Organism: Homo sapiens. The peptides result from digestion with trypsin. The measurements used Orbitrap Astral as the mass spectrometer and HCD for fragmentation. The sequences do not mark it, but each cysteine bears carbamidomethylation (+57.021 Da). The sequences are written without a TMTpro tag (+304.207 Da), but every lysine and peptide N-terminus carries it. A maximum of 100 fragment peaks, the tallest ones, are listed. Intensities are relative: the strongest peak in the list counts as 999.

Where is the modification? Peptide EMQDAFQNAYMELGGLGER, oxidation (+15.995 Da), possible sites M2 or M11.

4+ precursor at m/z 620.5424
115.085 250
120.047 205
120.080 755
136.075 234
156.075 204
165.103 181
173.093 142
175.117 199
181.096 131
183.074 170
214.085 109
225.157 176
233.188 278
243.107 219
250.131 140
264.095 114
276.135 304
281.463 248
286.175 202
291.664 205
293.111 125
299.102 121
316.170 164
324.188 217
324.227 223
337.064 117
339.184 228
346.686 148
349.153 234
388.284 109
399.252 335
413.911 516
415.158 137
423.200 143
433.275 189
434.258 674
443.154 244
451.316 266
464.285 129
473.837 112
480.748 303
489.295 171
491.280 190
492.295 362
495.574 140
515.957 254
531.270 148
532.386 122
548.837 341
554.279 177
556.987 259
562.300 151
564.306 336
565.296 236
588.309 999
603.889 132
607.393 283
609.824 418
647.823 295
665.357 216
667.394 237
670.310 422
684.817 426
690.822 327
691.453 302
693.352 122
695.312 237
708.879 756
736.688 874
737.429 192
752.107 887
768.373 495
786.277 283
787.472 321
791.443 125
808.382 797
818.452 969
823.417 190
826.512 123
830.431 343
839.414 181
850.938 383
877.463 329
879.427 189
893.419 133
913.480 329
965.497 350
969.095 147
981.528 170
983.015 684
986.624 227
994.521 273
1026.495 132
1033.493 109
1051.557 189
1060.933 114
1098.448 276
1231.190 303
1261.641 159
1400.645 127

The site is M11, and the peptide is written EMQDAFQNAYM[Oxidation]ELGGLGER. Modification at M11 explains b(2) at 565.296, b(4) at 808.382 and b(5) at 879.427; modification at M2 does not.

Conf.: 99%
Assignments: 120.080 F immonium, 136.075 Y immonium, 175.117 y(1), 181.096 y(3)^2, 434.258 b(1), 565.296 b(2), 588.309 y(6), 665.357 a(3), 693.352 b(3), 808.382 b(4), 830.431 y(8), 879.427 b(5), 1026.495 b(6)